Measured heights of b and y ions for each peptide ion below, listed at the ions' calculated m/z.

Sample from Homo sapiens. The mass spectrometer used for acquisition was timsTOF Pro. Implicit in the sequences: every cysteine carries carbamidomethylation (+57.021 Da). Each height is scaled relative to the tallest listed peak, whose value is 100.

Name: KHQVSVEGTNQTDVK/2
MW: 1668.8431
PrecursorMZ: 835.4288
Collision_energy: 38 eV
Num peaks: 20
266.161 65 b(2)
361.208 89 y(3)
394.220 54 b(3)
462.256 69 y(4)
493.288 43 b(4)
580.320 42 b(5)
679.389 81 b(6)
704.357 27 y(6)
805.405 52 y(7)
808.431 79 b(7)
862.427 100 y(8)
966.500 30 b(9)
991.469 60 y(9)
1080.543 47 b(10)
1090.537 62 y(10)
1177.570 58 y(11)
1208.602 58 b(11)
1276.638 40 y(12)
1404.697 12 y(13)
1424.676 12 b(13)

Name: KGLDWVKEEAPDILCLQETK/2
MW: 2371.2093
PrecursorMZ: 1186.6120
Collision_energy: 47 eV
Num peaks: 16
377.203 30 y(3)
414.235 48 b(4)
505.262 96 y(4)
600.314 29 b(5)
618.346 86 y(5)
699.382 82 b(6)
778.376 42 y(6)
827.477 100 b(7)
891.460 89 y(7)
956.520 62 b(8)
1004.544 66 y(8)
1085.563 37 b(9)
1119.571 49 y(9)
1156.600 18 b(10)
1216.624 78 y(10)
1673.841 66 y(14)

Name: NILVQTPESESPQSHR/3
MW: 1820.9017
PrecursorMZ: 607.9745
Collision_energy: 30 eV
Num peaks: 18
228.134 14 b(2)
312.178 27 y(2)
312.664 100 y(5)^2
341.218 68 b(3)
356.180 30 y(6)^2
440.287 50 b(4)
528.739 84 y(9)^2
577.265 74 y(10)^2
624.321 54 y(5)
627.789 77 y(11)^2
691.818 55 y(12)^2
711.353 48 y(6)
766.446 66 b(7)
797.895 60 y(14)^2
840.396 79 y(7)
927.428 67 y(8)
1153.523 28 y(10)
1254.571 23 y(11)

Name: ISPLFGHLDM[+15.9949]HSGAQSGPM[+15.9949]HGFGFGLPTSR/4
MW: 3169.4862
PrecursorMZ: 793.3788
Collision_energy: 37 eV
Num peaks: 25
298.176 93 b(3)
411.260 30 b(4)
460.251 57 y(4)
519.772 85 y(10)^2
573.336 38 y(5)
588.301 57 y(11)^2
615.350 64 b(6)
630.357 47 y(6)
632.811 88 b(11)^2
676.327 65 b(12)^2
710.346 94 y(13)^2
740.356 39 b(14)^2
752.409 35 b(7)
777.425 31 y(7)
782.372 39 y(15)^2
804.385 66 b(15)^2
834.447 100 y(8)
847.901 45 b(16)^2
910.431 59 y(18)^2
953.947 64 y(19)^2
981.515 33 y(9)
998.456 36 b(19)^2
1022.476 23 y(20)^2
1038.537 75 y(10)
1175.596 34 y(11)

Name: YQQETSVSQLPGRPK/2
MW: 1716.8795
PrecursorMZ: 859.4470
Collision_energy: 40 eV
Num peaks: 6
549.230 24 b(4)
554.341 96 y(5)
667.425 100 y(6)
882.516 78 y(8)
1051.469 53 b(9)
1169.664 88 y(11)

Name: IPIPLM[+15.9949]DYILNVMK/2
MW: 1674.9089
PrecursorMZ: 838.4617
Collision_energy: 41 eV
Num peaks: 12
211.144 100 b(2)
278.153 59 y(2)
324.228 59 b(3)
377.222 55 y(3)
421.281 14 b(4)
491.265 81 y(4)
604.349 64 y(5)
796.427 34 b(7)
880.496 30 y(7)
959.491 69 b(8)
1142.558 33 y(9)
1352.695 32 y(11)

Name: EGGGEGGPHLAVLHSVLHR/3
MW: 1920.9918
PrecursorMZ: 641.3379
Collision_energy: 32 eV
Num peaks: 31
244.093 99 b(3)
301.114 35 b(4)
312.178 39 y(2)
374.714 73 y(6)^2
425.262 37 y(3)
430.157 31 b(5)
431.256 48 y(7)^2
480.791 66 y(8)^2
487.178 17 b(6)
516.309 78 y(9)^2
524.330 35 y(4)
572.851 50 y(10)^2
611.362 100 y(5)
641.253 35 b(8)
641.381 83 y(11)^2
689.907 65 y(12)^2
718.418 38 y(13)^2
746.928 78 y(14)^2
748.421 24 y(6)
811.450 42 y(15)^2
839.960 31 y(16)^2
861.505 33 y(7)
868.471 21 y(17)^2
896.982 14 y(18)^2
960.574 28 y(8)
962.433 25 b(11)
1031.611 16 y(9)
1061.501 37 b(12)
1144.695 6 y(10)
1174.585 14 b(13)
1311.644 15 b(14)

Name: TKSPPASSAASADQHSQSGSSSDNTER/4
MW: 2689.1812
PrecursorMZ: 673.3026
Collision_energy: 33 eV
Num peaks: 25
335.182 98 b(7)^2
378.698 9 b(8)^2
405.209 52 y(3)
414.235 33 b(4)
449.735 99 b(10)^2
519.252 36 y(4)
582.325 41 b(6)
634.279 80 y(5)
669.357 25 b(7)
696.293 100 y(13)^2
721.311 32 y(6)
756.389 55 b(8)
808.343 21 y(7)
817.836 52 y(15)^2
827.426 37 b(9)
895.375 38 y(8)
896.870 46 y(17)^2
932.389 38 y(18)^2
952.397 25 y(9)
985.495 9 b(11)
1011.423 92 y(20)^2
1039.429 35 y(10)
1171.559 29 b(13)
1187.510 12 y(24)^2
1254.519 45 y(12)

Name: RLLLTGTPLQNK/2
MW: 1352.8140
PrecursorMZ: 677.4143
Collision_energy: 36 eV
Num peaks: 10
261.156 100 y(2)
383.277 58 b(3)
496.361 25 b(4)
597.408 88 b(5)
599.351 28 y(5)
755.477 78 b(7)
858.468 46 y(8)
965.614 67 b(9)
971.552 51 y(9)
1093.673 30 b(10)

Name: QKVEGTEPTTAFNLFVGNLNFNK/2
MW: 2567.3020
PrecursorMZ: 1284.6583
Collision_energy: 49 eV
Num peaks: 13
408.224 100 y(3)
485.272 17 b(4)
522.267 99 y(4)
542.293 31 b(5)
635.351 63 y(5)
772.384 97 b(7)
806.416 75 y(7)
905.484 42 y(8)
970.484 58 b(9)
1052.552 52 y(9)
1142.569 54 b(11)
1279.679 14 y(11)
1289.637 15 b(12)

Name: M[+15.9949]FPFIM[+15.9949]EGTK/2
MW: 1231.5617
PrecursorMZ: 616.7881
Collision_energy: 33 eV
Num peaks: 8
295.111 57 b(2)
305.182 51 y(3)
392.164 34 b(3)
434.225 19 y(4)
581.260 32 y(5)
694.344 29 y(6)
841.412 43 y(7)
938.465 100 y(8)

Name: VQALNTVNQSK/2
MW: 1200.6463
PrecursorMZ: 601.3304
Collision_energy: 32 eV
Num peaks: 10
299.171 100 b(3)
362.203 34 y(3)
476.246 54 y(4)
526.298 65 b(5)
575.315 37 y(5)
627.346 37 b(6)
676.362 59 y(6)
790.405 58 y(7)
903.489 31 y(8)
974.527 44 y(9)

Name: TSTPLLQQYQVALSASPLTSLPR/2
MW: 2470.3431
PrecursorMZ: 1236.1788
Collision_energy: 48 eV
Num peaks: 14
272.172 89 y(2)
385.256 39 y(3)
500.271 54 b(5)
573.336 64 y(5)
613.356 100 b(6)
741.414 69 b(7)
783.472 34 y(7)
869.473 55 b(8)
870.504 27 y(8)
941.541 81 y(9)
1028.573 33 y(10)
1141.658 69 y(11)
1160.595 39 b(10)
1259.663 30 b(11)